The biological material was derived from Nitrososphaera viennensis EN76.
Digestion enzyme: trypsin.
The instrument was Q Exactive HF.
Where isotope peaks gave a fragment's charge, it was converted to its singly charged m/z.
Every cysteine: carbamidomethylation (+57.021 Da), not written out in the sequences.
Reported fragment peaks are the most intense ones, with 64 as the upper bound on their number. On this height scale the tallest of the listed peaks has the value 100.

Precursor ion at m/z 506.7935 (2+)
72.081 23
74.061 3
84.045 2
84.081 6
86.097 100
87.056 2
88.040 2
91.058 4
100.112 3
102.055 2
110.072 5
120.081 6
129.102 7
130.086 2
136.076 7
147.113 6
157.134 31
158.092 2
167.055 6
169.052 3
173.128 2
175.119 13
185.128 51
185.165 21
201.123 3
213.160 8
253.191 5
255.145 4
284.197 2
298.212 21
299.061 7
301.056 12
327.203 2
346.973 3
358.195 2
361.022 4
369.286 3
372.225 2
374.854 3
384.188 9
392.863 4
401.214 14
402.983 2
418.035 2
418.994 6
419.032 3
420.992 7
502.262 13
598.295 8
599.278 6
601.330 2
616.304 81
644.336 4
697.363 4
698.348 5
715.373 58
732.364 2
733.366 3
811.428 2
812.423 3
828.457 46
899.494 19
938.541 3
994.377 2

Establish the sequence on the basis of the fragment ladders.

Precursor m/z 506.7935, charge 2+, neutral mass 1011.572 Da.

Take water plus a proton (19.018) as the start and read the y series from the C-terminus:
y1 175.119: +156.101 = R
y3 401.214: +226.095 = a gap that fits E + P (order open)
y4 502.262: +101.048 = T
y5 616.304: +114.042 = N
y6 715.373: +99.069 = V
y7 828.457: +113.084 = L/I
y8 899.494: +71.037 = A
What remains between the final y ion and the whole peptide (MH+)? 113.09 = L/I

Beginning at a proton (1.007), read the b ions from the N-terminus:
b2 185.128: +184.121 = a gap that fits A + L/I (order open)
b3 298.212: +113.084 = L/I

Combined: LALVNT[226.095 Da]R. These steps give only the mass of each gap. L is written for L/I.

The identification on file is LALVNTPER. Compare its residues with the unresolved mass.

PE accounts for the 226.095 gap (calc. 226.095).
The whole peptide comes to 1011.571 Da, against 1011.572 measured.

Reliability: very high, 99%
Peaks accounted for: 175.119 [y1]; 401.214 [y3]; 502.262 [y4]; 616.304 [y5]; 715.373 [y6]; 828.457 [y7]; 899.494 [y8]; 185.128 [b2]; 298.212 [b3]; 158.092 [y1-NH3]; 384.188 [y3-NH3]; 598.295 [y5-H2O]; 599.278 [y5-NH3]; 697.363 [y6-H2O]; 698.348 [y6-NH3]; 811.428 [y7-NH3]; 157.134 [a2]; 185.165 [int LV-CO]; 213.160 [int LV]; 284.197 [int ALV]; 327.203 [int LVN]; 72.081 [imm(V)]; 74.061 [imm(T)]; 84.045 [imm(E-H2O)]; 86.097 [imm(L/I)]; 87.056 [imm(N)]; 102.055 [imm(E)]